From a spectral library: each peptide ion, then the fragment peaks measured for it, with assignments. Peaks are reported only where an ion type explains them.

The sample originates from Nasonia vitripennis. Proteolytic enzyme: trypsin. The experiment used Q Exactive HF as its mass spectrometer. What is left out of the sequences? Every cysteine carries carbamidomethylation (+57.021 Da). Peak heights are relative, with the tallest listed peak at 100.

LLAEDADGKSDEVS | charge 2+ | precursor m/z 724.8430
102.055;8 <Imm-E>|199.180;100 <a2+>|205.118;7 <y2+>
227.175;69 <b2+>|298.211;17 <b3+>|316.112;9 <internal AED>
721.335;13 <y7+>|836.365;13 <y8+>|907.402;12 <y9+>
1022.426;14 <y10+>|1222.507;33 <y12+>|1244.565;15 <b12+>
Posterior probability: 99%

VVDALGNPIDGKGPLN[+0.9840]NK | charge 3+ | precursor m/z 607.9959
129.102;45 <y1-H2O+>|130.086;12 <y1-NH3+>|147.113;18 <y1+>
157.133;15 <internal AL-CO>|159.076;9 <internal DA-CO>|171.114;8 <internal LG>
171.149;100 <a2+>|183.148;13 <internal PI-CO>|185.129;11 <internal AL>
187.071;18 <internal DA>|199.144;34 <b2+>|211.144;7 <internal PI>
215.102;16 <internal VD>|242.149;8 <internal ALG>|261.155;40 <y2+>
285.156;7 <internal LGN>|286.138;17 <internal VDA>|300.155;16 <internal DAL>
314.170;23 <b3+>|326.169;10 <internal PID>|376.178;13 <y3+>
385.209;10 <b4+>|399.221;7 <internal VDAL>|511.290;10 <internal PIDGK>
568.309;12 <y11-H2O++>|577.315;29 <y11++>|643.342;19 <y6+>
662.846;19 <y13++>|719.392;9 <y14++>|803.911;6 <y16-NH3++>
812.422;29 <y16++>|828.463;16 <y8+>|943.482;20 <y9+>
976.502;10 <b10-H2O+>|1153.620;39 <y11+>|1324.694;8 <y13+>
Posterior probability: 90%
Runners-up: VVDALGNPIDGKGPLNN[+0.9840]K, probability 5%

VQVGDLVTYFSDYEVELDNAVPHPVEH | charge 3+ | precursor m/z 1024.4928
211.107;24 <b2-NH3+>|228.134;89 <b2+>|272.124;6 <internal VGD>
327.203;6 <b3+>|385.207;13 <internal VGDL>|481.241;51 <y4+>
612.331;13 <b6+>|618.299;7 <y5+>|711.405;6 <b7+>
715.351;100 <y6+>|814.424;24 <y7+>|885.450;6 <y8+>
999.498;22 <y9+>|1114.525;26 <y10+>|1227.628;21 <y11+>
1230.580;5 <y21++>|1356.672;33 <y12+>|1422.690;11 <y25++>
1455.710;20 <y13+>|1584.749;7 <y14+>|1862.839;6 <y16+>
1949.869;16 <y17+>
Posterior probability: 99%